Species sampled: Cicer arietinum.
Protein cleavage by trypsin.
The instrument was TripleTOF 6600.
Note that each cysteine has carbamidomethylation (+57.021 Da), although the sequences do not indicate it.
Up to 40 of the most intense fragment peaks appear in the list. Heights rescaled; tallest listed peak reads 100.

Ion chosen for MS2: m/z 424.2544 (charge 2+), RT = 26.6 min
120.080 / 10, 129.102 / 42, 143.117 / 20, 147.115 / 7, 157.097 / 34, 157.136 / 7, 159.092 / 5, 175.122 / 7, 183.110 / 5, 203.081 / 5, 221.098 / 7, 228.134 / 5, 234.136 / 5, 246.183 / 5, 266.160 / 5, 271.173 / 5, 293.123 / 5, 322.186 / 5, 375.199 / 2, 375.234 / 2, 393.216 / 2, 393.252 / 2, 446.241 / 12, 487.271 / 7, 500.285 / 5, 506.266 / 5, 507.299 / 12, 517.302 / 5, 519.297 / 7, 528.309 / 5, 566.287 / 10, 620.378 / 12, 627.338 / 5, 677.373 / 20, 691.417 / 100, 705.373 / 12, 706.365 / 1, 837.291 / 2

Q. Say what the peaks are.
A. {"immonium F": 120.08, "a2": 129.10, "y1": 147.12, "b2": 157.10, "b3": 228.13, "y2": 246.18, "y3": 393.25, "int. ALNF": 446.24, "y4": 507.30, "y5": 620.38, "y6": 691.42}

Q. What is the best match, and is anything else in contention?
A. GVALNFVK, 0.99

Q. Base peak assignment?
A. That peak, m/z 691.417, is y6: the last 6 residues (ALNFVK), charge 1+.

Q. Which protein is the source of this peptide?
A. RNA helicase (LOC101488233, A0A1S2XH23), residues 370 to 377.

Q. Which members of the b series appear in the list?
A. b2 and b3.

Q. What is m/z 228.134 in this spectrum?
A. The ion b3 accounts for m/z 228.134: the first 3 residues (GVA), charge 1+.